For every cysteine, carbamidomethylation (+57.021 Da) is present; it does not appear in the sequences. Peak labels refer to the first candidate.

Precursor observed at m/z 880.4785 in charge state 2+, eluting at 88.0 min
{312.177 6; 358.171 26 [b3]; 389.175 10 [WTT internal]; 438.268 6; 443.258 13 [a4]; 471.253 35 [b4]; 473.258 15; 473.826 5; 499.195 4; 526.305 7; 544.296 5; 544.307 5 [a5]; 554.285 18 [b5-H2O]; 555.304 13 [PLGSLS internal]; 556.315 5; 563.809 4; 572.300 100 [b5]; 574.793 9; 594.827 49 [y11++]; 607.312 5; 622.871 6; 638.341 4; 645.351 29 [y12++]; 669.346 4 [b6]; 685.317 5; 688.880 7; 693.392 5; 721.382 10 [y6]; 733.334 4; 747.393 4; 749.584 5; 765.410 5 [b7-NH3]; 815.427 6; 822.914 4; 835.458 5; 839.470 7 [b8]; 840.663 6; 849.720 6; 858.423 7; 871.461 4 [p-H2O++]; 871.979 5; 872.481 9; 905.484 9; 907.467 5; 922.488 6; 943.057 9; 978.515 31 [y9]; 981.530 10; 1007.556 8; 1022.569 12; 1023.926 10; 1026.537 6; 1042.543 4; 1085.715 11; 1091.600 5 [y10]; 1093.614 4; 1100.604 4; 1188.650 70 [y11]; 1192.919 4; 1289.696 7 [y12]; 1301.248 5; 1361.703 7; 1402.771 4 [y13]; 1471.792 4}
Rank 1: (pyro)-QFVLTPLGSLSWTTVK
Estimated confidence: good, 90%
Mods: cyclisation to pyroglutamate on the N-terminus; Error: -7.5 ppm; Backbone bonds with an ion: 7 of 15; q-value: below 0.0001; Observed mass: 1758.942 Da; Stretches of unproven order: Q1-V3, S9-L10, S11-K16

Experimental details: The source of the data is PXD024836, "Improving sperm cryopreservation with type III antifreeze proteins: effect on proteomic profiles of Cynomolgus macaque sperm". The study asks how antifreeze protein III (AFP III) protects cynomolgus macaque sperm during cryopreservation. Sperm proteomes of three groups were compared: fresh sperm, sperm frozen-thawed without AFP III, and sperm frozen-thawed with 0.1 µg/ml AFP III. The sample: organism: Macaca fascicularis; material: sperm. The protein sample was treated with trypsin for digestion. These spectra were measured on timsTOF Pro.